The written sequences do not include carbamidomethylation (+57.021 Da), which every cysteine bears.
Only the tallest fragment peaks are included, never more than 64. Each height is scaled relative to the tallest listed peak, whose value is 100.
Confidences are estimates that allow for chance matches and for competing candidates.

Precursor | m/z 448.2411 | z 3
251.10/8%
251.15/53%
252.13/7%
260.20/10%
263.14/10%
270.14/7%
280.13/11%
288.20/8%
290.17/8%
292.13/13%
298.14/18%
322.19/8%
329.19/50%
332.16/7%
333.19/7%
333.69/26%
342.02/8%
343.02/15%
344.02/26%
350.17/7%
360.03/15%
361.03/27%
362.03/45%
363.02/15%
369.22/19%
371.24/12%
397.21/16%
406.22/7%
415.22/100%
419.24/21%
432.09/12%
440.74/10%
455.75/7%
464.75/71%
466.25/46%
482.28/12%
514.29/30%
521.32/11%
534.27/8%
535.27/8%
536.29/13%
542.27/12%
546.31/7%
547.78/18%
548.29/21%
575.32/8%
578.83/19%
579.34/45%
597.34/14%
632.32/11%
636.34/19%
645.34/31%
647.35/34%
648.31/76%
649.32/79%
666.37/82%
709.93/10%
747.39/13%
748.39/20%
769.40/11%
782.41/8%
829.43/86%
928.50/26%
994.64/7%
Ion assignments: b4 415.22; y7 829.43; y6 666.37; y8^2+ 464.75; int LH 251.15; y3 329.19; y4 466.25; y5 579.34; b5 514.29; y6^2+ 333.69; y8 928.50; b3-18 298.14; b4-18 397.21; int VY 263.14; y5^2+ 290.17; int YS 251.10; int VYS 350.17; y7-18^2+ 406.22; y8-18^2+ 455.75; int VYS-18 332.16
Best candidate: ESVVVYSLHGPR
Confidence: very strong
Other contenders: nothing close
Calculated mass: 1341.7041 Da
Error: -2.0 ppm
Matched intensity: 48%
Cleavages seen: 6 of 11
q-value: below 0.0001
Observed mass: 1341.701 Da
Order not fixed by the main ion series: E1-V4, G10-R12

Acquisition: Species of origin: Myxococcus xanthus. Experimental condition: material: cells; treatment: biotin 100 µM and cephalexin 35 µg/ml; time: 4 h; medium: 1% CTT liquid medium; extract: streptavidin enrichment of biotinylated proteins, on-bead tryptic digest. Cleavage enzyme: trypsin. Fragmentation by HCD; spectra measured on Orbitrap Exploris 480.